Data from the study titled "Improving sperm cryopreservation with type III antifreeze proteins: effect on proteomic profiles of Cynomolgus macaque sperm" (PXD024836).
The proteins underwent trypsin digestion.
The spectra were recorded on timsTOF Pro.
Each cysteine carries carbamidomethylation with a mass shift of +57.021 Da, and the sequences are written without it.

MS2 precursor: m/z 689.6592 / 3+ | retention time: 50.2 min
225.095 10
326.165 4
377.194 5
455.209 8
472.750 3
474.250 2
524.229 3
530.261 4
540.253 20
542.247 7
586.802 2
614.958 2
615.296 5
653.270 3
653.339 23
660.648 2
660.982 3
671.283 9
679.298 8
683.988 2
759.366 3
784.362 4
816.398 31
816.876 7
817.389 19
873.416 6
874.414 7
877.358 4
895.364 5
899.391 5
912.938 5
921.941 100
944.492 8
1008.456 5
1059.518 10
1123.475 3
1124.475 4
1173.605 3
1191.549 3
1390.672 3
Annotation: 225.095 b(2); 326.165 internal PLD; 377.194 y(3); 455.209 internal PLDE; 472.750 y(7)++; 530.261 y(8)++; 540.253 y(4); 586.802 y(9)++; 653.339 y(5); 660.648 y(16)+++; 660.982 y(16)+++ isotope; 671.283 internal PLDESE; 679.298 b(6); 683.988 precursor-NH3+++; 759.366 y(12)++; 816.398 y(6); 816.876 y(13)++; 873.416 y(14)++; 877.358 b(8)-H2O; 895.364 b(8); 912.938 y(15)-H2O++; 921.941 y(15)++; 944.492 y(7); 1008.456 b(9); 1059.518 y(8); 1123.475 b(10); 1124.475 b(10) isotope
Hits:
- SHPLDESEIDKYLYAMR - confident, 99%
Modified residues: none | Chemical formula: C91H139N23O30S | Calculated monoisotopic mass: 2065.9779 Da | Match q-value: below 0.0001 | Measured neutral mass: 2065.956 Da